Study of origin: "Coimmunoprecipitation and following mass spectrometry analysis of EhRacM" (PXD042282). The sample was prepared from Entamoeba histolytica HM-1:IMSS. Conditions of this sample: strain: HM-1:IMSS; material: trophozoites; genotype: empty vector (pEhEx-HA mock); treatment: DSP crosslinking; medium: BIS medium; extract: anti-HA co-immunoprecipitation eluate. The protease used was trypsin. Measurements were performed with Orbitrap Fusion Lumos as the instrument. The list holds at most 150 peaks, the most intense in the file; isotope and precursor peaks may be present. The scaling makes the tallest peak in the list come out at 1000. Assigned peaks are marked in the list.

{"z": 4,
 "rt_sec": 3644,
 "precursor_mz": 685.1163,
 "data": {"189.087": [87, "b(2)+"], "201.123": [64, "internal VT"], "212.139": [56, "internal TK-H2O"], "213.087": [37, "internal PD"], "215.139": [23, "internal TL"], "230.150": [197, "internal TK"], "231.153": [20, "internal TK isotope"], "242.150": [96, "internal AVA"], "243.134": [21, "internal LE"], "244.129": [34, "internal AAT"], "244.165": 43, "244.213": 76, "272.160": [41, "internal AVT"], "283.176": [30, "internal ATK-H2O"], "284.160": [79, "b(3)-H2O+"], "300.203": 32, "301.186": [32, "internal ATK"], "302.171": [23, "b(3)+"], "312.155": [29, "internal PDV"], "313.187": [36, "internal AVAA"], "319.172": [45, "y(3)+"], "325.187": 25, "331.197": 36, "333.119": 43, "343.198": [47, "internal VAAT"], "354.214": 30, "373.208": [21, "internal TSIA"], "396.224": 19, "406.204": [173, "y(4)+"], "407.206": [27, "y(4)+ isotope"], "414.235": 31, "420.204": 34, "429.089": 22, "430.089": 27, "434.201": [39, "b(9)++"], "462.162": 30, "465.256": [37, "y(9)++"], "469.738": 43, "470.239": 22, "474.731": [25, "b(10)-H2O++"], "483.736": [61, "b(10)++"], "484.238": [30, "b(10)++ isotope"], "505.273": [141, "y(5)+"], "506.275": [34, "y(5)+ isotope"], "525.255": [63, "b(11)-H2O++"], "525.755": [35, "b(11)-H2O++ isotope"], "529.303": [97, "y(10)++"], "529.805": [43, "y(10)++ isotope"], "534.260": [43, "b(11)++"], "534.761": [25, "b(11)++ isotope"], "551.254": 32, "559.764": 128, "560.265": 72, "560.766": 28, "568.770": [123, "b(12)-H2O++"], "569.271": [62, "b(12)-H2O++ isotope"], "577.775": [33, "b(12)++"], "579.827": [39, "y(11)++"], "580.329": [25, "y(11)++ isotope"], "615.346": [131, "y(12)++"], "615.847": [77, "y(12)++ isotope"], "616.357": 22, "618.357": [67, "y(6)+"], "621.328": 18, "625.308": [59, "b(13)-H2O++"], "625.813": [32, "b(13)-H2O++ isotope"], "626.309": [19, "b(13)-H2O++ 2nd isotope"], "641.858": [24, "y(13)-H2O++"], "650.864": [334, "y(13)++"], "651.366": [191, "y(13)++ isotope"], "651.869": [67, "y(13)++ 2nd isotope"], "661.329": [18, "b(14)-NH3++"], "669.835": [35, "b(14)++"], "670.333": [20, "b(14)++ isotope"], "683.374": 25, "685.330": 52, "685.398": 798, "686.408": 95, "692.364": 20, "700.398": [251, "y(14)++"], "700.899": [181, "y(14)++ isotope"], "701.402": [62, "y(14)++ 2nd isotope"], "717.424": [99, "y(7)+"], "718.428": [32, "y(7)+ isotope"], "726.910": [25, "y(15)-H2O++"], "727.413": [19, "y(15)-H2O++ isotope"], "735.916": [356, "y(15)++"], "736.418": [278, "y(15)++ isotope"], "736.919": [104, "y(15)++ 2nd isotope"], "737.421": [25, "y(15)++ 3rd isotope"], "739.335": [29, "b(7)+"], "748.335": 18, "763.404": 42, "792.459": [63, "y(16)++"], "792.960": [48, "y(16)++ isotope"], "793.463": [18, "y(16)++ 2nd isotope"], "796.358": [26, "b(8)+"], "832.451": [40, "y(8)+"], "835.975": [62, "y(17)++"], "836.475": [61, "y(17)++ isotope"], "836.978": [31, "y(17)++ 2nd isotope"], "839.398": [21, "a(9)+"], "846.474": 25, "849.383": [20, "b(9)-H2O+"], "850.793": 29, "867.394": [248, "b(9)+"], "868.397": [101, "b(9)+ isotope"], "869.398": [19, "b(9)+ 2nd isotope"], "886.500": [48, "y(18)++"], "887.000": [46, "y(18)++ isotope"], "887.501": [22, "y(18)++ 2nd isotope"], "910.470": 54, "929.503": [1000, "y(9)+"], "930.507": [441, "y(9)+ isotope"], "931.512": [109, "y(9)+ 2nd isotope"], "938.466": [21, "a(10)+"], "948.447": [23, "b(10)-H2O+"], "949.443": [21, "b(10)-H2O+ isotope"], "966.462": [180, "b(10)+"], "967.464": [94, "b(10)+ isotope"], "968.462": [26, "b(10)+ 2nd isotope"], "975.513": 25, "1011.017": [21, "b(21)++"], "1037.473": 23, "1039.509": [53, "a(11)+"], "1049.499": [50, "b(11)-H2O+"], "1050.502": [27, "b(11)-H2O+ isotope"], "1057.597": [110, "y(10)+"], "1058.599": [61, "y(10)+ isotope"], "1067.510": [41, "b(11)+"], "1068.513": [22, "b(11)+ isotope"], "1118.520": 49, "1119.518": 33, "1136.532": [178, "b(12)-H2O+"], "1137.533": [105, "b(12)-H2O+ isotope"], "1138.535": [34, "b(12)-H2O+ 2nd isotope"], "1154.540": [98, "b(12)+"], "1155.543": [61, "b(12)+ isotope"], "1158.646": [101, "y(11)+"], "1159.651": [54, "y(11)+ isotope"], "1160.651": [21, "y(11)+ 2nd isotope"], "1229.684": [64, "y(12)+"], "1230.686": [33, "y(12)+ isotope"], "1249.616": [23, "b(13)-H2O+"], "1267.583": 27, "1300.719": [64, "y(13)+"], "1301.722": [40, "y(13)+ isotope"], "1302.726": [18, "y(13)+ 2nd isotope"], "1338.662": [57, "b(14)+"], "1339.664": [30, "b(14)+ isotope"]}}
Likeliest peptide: STLEGHNGAVTSIAVAATKPDVLVSGSR
Reliability: 99%
Mods: none; Chemical formula: C116H197N35O41; Precursor mass error: -1.7 ppm; Share of listed intensity explained: 81%; Bonds covered: 21 of 27; Measured neutral mass: 2736.436 Da; Residues the ladder does not order: S1-T2, E4-N7, G26-R28